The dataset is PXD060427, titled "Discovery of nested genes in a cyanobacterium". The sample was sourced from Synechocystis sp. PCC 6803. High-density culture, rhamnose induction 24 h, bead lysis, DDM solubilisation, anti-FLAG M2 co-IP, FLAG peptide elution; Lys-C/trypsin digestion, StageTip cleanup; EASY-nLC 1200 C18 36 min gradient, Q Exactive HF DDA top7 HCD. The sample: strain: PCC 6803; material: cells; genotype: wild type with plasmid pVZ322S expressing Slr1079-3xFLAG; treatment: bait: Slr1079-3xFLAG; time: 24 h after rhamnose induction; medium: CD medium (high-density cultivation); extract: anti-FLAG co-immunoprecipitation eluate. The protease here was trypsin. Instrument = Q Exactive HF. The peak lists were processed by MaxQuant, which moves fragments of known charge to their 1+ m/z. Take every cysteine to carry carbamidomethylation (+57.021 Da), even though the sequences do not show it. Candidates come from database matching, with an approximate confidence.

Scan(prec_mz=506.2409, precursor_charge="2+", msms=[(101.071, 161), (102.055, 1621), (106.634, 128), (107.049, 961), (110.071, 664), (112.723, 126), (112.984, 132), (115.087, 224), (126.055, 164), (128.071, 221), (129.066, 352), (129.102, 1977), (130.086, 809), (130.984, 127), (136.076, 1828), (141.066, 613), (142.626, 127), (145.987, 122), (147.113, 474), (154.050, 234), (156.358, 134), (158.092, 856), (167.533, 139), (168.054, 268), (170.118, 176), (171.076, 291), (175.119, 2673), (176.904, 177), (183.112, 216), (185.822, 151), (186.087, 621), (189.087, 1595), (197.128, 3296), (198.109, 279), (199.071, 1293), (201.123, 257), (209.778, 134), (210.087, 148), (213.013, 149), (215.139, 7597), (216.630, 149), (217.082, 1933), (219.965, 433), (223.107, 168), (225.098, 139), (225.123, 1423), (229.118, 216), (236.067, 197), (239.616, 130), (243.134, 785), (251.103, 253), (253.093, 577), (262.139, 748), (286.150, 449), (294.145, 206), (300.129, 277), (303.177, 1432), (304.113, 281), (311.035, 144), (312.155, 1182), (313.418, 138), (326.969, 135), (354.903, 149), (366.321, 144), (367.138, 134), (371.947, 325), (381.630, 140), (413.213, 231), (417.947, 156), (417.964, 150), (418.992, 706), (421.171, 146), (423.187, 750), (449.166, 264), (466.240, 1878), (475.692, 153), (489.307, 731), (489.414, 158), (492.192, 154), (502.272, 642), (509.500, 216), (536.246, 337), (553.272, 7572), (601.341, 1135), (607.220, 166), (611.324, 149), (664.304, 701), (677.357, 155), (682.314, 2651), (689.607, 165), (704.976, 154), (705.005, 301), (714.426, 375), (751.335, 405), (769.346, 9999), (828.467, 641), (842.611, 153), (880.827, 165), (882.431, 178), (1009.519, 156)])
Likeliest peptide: ELSESYQR (high)
Theoretical neutral mass: 1010.4669 Da
Error: +0.4 ppm
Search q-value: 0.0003
Organism: Synechocystis sp.
Neutral mass: 1010.467 Da
Assignments: 101.07: imm Q | 102.06: a1 | 136.08: imm Y | 158.09: y1-NH3 | 175.12: y1 | 183.11: internal LS-H2O | 189.09: internal SE-CO | 199.07: internal SE-H2O | 201.12: internal LS | 215.14: a2 | 217.08: internal SE | 223.11: internal SY-CO | 225.12: b2-H2O | 243.13: b2 | 251.10: internal SY | 286.15: y2-NH3 | 303.18: y2 | 304.11: internal SES | 312.16: b3-H2O | 466.24: y3 | 536.25: y4-NH3 | 553.27: y4 | 664.30: y5-H2O | 682.31: y5 | 751.34: y6-H2O | 769.35: y6 | 882.43: y7